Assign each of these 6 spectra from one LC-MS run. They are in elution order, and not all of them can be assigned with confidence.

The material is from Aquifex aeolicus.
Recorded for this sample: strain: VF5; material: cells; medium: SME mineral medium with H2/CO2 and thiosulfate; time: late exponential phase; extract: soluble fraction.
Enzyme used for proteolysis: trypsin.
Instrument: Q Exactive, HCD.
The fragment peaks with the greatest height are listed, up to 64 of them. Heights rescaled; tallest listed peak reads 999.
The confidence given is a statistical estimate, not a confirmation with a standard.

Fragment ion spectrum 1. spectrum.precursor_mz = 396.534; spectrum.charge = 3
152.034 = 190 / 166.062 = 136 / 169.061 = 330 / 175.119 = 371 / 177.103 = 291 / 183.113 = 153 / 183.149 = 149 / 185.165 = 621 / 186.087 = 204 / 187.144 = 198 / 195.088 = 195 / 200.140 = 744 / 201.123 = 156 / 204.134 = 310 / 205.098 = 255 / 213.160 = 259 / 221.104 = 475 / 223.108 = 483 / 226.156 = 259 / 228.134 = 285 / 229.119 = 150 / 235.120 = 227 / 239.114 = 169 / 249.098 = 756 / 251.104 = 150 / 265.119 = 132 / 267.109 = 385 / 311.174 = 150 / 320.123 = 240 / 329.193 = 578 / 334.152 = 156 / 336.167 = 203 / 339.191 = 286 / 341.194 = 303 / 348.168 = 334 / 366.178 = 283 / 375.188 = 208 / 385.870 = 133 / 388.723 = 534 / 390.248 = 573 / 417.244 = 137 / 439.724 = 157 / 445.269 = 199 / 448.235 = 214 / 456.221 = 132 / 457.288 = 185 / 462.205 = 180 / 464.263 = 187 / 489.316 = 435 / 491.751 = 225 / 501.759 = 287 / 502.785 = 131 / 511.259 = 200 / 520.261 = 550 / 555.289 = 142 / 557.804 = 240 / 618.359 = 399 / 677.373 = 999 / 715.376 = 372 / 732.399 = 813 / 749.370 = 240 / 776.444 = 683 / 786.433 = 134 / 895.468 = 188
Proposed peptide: FGSYNEVSKR as its M+1 isotope, 99%
Intensity explained: 26%
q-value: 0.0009
Source protein: Flavin-dependent thymidylate synthase (thyX, O66883)
Position in protein: 184-193
Precursor neutral mass: 1186.580 Da (M+1 peak)
Matched peaks: 175.119 = y1, 177.103 = a2, 205.098 = b2, 390.248 = y3, 439.724 = y7-17^2, 448.235 = y7^2, 489.316 = y4, 491.751 = y8^2, 511.259 = y9-18^2, 520.261 = y9^2, 618.359 = y5, 715.376 = y6-17, 732.399 = y6, 895.468 = y7

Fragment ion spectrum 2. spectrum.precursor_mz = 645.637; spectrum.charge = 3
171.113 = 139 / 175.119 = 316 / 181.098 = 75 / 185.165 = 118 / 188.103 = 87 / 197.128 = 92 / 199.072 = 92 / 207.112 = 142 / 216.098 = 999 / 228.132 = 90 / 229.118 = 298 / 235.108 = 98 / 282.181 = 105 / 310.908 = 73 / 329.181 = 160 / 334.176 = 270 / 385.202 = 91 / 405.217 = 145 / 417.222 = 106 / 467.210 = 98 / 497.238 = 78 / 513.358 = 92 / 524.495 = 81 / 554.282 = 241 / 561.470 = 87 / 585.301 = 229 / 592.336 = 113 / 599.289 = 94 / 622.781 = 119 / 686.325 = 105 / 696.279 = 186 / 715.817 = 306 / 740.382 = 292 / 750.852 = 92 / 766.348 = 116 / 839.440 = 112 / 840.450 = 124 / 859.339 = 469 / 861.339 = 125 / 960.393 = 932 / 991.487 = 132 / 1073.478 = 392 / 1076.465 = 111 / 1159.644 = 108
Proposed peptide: GLYAIGEC(+57.02)AC(+57.02)VSVHGANR as its M+1 isotope, 90%
Intensity explained: 21%
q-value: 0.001
Source protein: succinate dehydrogenase (ENJ61_02525, A0A7C5Q905)
Position in protein: 368-385
Precursor neutral mass: 1933.889 Da (M+1 peak)
Matched peaks: 171.113 = b2, 175.119 = y1, 334.176 = b3, 405.217 = b4, 417.222 = y4, 554.282 = y5, 740.382 = y7, 839.440 = y8, 840.450 = y8 M+1

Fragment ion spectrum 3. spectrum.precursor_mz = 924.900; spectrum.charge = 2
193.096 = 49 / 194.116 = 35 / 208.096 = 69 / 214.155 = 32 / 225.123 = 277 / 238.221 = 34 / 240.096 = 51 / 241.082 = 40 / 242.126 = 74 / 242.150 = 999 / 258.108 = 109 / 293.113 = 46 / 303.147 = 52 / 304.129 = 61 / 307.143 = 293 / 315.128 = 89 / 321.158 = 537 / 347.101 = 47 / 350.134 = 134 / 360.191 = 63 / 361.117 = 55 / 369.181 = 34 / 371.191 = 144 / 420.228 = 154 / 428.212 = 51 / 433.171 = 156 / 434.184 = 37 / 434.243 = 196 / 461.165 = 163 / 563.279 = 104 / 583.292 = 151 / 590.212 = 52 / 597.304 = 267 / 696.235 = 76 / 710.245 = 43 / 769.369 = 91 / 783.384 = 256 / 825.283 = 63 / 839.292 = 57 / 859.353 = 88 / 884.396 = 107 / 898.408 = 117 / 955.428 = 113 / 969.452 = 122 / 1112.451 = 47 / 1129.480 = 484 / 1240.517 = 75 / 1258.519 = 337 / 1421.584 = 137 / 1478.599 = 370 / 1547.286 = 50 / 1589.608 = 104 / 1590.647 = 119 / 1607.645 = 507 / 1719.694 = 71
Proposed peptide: LQEGYEC(+57.02)ADWYIC(+71.04)K, 75%
Precursor neutral mass: 1847.785 Da
Matched peaks: 214.155 = a2, 225.123 = b2-17, 240.096 = int. QE-18, 242.150 = b2, 258.108 = int. QE, 293.113 = int. YE, 303.147 = y2-18, 304.129 = y2-17, 315.128 = int. QEG, 321.158 = y2, 347.101 = int. C(+57.02)AD, 350.134 = int. EGY, 361.117 = int. EC(+57.02)A, 371.191 = b3, 428.212 = b4, 434.243 = y3, 597.304 = y4, 783.384 = y5, 859.353 = y13-18^2, 898.408 = y6, 969.452 = y7, 1112.451 = y8-17, 1129.480 = y8, 1240.517 = y9-18, 1258.519 = y9, 1421.584 = y10, 1478.599 = y11, 1607.645 = y12

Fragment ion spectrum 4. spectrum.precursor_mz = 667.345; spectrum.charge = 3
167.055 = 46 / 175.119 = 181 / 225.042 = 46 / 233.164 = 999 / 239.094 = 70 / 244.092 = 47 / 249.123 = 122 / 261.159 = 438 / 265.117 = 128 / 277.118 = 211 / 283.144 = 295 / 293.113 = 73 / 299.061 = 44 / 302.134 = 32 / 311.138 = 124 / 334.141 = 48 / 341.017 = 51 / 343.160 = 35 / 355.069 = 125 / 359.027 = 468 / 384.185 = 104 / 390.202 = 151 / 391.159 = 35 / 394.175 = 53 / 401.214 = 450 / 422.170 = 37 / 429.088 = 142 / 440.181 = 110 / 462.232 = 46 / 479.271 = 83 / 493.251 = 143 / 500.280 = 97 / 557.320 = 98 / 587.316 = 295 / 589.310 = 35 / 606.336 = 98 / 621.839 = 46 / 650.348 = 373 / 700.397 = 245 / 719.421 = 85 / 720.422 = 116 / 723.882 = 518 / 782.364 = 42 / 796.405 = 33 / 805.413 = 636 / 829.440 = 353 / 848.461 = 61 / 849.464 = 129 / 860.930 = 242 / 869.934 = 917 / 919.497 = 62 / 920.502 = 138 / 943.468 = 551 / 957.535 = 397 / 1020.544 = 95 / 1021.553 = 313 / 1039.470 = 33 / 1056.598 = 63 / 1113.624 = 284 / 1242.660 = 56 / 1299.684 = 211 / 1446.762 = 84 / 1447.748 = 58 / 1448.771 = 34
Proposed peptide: IFEYFGEGVKELSVPER as its M+1 isotope, 99%
Intensity explained: 78%
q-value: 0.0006
Source protein: Aconitate hydratase (ENJ61_08070, A0A7C5L3K1)
Position in protein: 192-208
Precursor neutral mass: 1999.013 Da (M+1 peak)
Matched peaks: 175.119 = y1, 233.164 = a2, 244.092 = int. GEG, 249.123 = int. FE-28, 261.159 = b2, 265.117 = int. EY-28, 277.118 = int. FE, 283.144 = int. YF-28, 293.113 = int. EY, 311.138 = int. YF, 334.141 = int. FGE, 343.160 = int. GEGV, 384.185 = y3-17, 390.202 = b3, 391.159 = int. FGEG, 401.214 = y3, 422.170 = int. FEY-18, 440.181 = int. FEY, 479.271 = y8^2, 500.280 = y4, 557.320 = y10^2, 587.316 = y5, 621.839 = y11^2, 650.348 = y12^2, 700.397 = y6, 723.882 = y13^2, 796.405 = y14-18^2, 805.413 = y14^2, 829.440 = y7, 860.930 = y15-18^2, 869.934 = y15^2, 943.468 = y16^2, 957.535 = y8, 1056.598 = y9, 1113.624 = y10, 1242.660 = y11, 1299.684 = y12, 1446.762 = y13

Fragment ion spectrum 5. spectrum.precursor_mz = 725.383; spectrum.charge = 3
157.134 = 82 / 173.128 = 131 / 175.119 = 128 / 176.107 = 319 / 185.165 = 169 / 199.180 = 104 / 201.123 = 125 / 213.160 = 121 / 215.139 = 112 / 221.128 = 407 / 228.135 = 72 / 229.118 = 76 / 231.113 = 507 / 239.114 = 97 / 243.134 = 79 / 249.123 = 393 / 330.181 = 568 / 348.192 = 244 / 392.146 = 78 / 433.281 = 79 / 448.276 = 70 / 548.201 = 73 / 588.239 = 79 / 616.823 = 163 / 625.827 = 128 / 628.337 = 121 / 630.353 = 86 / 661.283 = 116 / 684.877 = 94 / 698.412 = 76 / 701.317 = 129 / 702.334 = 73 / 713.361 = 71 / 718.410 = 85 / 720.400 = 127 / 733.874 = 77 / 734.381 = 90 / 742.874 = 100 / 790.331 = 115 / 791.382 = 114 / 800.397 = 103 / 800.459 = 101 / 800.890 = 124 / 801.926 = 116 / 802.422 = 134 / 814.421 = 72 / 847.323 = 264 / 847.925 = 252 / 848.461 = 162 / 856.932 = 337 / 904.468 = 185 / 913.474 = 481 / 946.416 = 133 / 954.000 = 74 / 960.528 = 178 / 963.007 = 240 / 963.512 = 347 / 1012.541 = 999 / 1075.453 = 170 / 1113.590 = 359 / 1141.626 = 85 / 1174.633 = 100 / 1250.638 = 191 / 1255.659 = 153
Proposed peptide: FTVIIDYAHTPDAVENVLR as its M+1 isotope, 99%
Intensity explained: 66%
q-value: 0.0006
Source protein: UDP-N-acetylmuramoyl-L-alanyl-D-glutamate--2,6-diaminopimelate ligase (murE, O67631)
Position in protein: 334-352
Precursor neutral mass: 2173.127 Da (M+1 peak)
Matched peaks: 173.128 = int. TV-28, 175.119 = y1, 185.165 = int. VI-28, 201.123 = int. TV, 213.160 = int. VI, 221.128 = a2, 229.118 = int. ID, 231.113 = b2-18, 239.114 = int. HT, 249.123 = b2, 330.181 = b3-18, 348.192 = b3, 616.823 = y11-18^2, 625.827 = y11^2, 630.353 = y5, 733.874 = y13-18^2, 734.381 = y13-18^2 M+1, 742.874 = y13^2, 791.382 = y14-18^2, 800.397 = y14^2, 800.459 = y7, 847.925 = y15-18^2, 856.932 = y15^2, 904.468 = y16-18^2, 913.474 = y16^2, 954.000 = y17-18^2, 963.007 = y17^2, 963.512 = y17^2 M+1, 1012.541 = y9, 1113.590 = y10, 1250.638 = y11

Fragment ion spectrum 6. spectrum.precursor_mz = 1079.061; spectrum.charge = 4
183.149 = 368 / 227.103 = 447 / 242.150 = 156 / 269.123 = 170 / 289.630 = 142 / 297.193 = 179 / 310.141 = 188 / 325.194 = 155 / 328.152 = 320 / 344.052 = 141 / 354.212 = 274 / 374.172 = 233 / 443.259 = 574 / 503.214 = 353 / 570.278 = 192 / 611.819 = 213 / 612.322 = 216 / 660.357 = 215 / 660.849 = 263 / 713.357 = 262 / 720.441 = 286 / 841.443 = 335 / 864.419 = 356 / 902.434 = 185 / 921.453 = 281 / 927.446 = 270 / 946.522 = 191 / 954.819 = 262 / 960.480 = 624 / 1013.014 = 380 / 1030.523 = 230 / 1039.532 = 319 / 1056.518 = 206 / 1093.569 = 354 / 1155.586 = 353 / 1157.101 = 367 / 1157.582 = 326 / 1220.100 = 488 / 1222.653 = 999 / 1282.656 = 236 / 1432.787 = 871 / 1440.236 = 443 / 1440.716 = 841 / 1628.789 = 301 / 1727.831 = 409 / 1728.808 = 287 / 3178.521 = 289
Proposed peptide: GPNIKPLPEFEPLPETIEGEVALIVEDNITTDHIM(+15.99)PAGAK as its M+2 isotope, 90%
Intensity explained: 64%
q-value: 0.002
Source protein: Aconitate hydratase A (aco, O67656)
Position in protein: 457-496
Precursor neutral mass: 4312.215 Da (M+2 peak)
Matched peaks: 227.103 = int. PE, 269.123 = b3, 310.141 = int. PET-18, 328.152 = int. PET, 374.172 = int. PEF, 443.259 = y5, 503.214 = int. PEFE, 570.278 = y11-18^2, 611.819 = b11^2, 612.322 = b11^2 M+1, 660.357 = b12^2, 720.441 = b7, 864.419 = y16^2, 946.522 = b9, 960.480 = y27^3, 1013.014 = y19^2, 1030.523 = y29^3, 1056.518 = y10, 1093.569 = y11-64, 1155.586 = y22^2, 1157.582 = y11, 1220.100 = y23^2, 1222.653 = b11, 1432.787 = b13, 1440.236 = y27^2, 1628.789 = y15, 1727.831 = y16